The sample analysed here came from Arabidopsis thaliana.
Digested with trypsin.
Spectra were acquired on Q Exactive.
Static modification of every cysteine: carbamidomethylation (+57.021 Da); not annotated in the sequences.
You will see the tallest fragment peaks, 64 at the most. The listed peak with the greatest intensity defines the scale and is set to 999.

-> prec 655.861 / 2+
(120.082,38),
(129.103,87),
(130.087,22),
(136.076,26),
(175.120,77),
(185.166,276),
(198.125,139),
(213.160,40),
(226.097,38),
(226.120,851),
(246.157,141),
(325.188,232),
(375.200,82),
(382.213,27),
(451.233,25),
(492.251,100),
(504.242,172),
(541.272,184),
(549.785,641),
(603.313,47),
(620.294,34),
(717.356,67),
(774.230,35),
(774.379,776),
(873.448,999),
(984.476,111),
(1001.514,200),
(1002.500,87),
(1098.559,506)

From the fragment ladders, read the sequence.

Precursor: m/z 655.861; charge: 2+; neutral mass: 1309.707 Da.

y series from the C-terminal end, starting value H2O + H+ (19.018):
y1 175.120: +156.102 = R
y2 246.157: +71.037 = A
y3 375.200: +129.043 = E
y4 504.242: +129.042 = E
y5 603.313: +99.071 = V
y6 717.356: +114.043 = N
y7 774.379: +57.023 = G
y8 873.448: +99.069 = V
y9 1001.514: +128.066 = Q
y10 1098.559: +97.045 = P
Step from the last y ion to MH+: 212.16 = tentatively L/I + V, order unknown

What the steps support is <gap 212.16>PQVGNVEEAR; they leave the rest open.

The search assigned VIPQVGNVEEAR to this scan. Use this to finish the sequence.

212.16: VI, 212.152 by calculation
The whole peptide comes to 1309.699 Da, against 1309.707 measured.

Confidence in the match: near certain
What each peak is: 873.45 [y8] | 226.12 [internal PQ] | 774.38 [y7] | 549.79 [y10++] | 1098.56 [y10] | 185.17 [a2] | 325.19 [internal PQV] | 1001.51 [y9] | 541.27 [y10-NH3++] | 504.24 [y4] | 246.16 [y2] | 198.13 [internal PQ-CO] | 984.48 [y9-NH3] | 492.25 [y9-H2O++] | 375.20 [y3] | 175.12 [y1] | 717.36 [y6] | 603.31 [y5] | 213.16 [b2] | 382.21 [internal PQVG]